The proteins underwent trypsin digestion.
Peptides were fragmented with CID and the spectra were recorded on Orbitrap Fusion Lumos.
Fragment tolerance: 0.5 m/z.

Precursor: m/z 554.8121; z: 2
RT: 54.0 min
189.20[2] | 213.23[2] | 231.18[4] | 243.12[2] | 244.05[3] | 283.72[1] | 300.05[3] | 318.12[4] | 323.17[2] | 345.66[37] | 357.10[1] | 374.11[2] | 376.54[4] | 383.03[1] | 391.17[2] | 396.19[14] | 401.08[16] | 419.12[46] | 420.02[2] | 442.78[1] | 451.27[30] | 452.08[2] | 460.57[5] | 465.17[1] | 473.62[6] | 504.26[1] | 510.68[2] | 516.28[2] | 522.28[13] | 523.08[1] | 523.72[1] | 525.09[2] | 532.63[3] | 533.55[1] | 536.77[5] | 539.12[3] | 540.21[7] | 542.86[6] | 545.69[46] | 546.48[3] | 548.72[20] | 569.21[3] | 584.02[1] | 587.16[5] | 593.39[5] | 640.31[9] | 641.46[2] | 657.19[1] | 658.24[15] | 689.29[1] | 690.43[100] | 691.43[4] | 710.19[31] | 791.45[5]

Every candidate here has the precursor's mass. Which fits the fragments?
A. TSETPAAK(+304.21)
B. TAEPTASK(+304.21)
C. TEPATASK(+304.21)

Candidate A.

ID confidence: firm, 99%
What each peak is: y1+ 451.27, y2+ 522.28, y3+ 593.39, y4+ 690.43, y4++ 345.66, y5+ 791.45, y5++ 396.19, b3+ 318.12, b4+ 419.12, b5+ 516.28, b6+ 587.16, b7+ 658.24, b3-H2O+ 300.05, b4-H2O+ 401.08, b6-H2O+ 569.21, b7-H2O+ 640.31, a4+ 391.17, precursor-H2O++ 545.69, b4+ iso1 420.02, y1+ iso1 452.08, y2+ iso1 523.08, b7-H2O+ iso1 641.46, y4+ iso1 691.43